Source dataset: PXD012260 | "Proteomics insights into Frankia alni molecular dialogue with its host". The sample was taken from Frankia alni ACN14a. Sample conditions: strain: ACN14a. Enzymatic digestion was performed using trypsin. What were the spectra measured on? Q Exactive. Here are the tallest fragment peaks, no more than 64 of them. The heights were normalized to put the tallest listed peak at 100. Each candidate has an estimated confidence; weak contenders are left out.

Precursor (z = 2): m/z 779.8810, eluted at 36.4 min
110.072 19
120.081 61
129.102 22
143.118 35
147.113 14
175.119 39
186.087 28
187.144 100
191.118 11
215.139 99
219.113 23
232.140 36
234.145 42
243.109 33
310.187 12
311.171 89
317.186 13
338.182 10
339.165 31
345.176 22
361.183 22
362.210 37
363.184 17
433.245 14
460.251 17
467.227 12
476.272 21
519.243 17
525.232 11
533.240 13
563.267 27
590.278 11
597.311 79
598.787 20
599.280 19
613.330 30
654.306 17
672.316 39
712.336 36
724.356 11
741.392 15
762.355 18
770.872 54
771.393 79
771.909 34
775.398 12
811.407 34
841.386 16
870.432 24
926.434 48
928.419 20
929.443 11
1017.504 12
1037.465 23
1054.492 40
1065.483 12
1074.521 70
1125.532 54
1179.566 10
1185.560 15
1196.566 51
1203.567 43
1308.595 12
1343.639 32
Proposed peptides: {"QGGIEGFEQHLESK": "99%"}
Modifications: none | Elemental formula: C67H103N19O24 | Precursor mass error: +3.3 ppm | Intensity explained: 40% | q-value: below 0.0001 | From protein: Aldehyde dehydrogenase (FRAAL0315, Q0RTV7) | Location: 475-488 | Measured neutral mass: 1557.747 Da | Order taken from the database: Q1-G2
Annotation:
110.072 19 immonium H
120.081 61 immonium F
129.102 22 y1-H2O
143.118 35 ?
147.113 14 y1
175.119 39 ?
186.087 28 b2
187.144 100 ?
191.118 11 ?
215.139 99 ?
219.113 23 ?
232.140 36 ?
234.145 42 y2
243.109 33 b3
310.187 12 ?
311.171 89 ?
317.186 13 ?
338.182 10 b4-H2O
339.165 31 b4-NH3
345.176 22 y3-H2O
361.183 22 ?
362.210 37 ?
363.184 17 y3
433.245 14 ?
460.251 17 ?
467.227 12 b5-H2O
476.272 21 y4
519.243 17 ?
525.232 11 b6-NH3
533.240 13 b10-H2O++
563.267 27 ?
590.278 11 b11-NH3++
597.311 79 ?
598.787 20 b11++
599.280 19 ?
613.330 30 y5
654.306 17 b12-H2O++
672.316 39 ?
712.336 36 ?
724.356 11 y6-NH3
741.392 15 y6
762.355 18 ?
770.872 54 precursor-H2O++
771.393 79 ?
771.909 34 ?
775.398 12 ?
811.407 34 ?
841.386 16 ?
870.432 24 y7
926.434 48 ?
928.419 20 b9-H2O
929.443 11 ?
1017.504 12 y8
1037.465 23 ?
1054.492 40 ?
1065.483 12 b10-H2O
1074.521 70 y9
1125.532 54 ?
1179.566 10 ?
1185.560 15 y10-H2O
1196.566 51 b11
1203.567 43 y10
1308.595 12 b12-NH3
1343.639 32 ?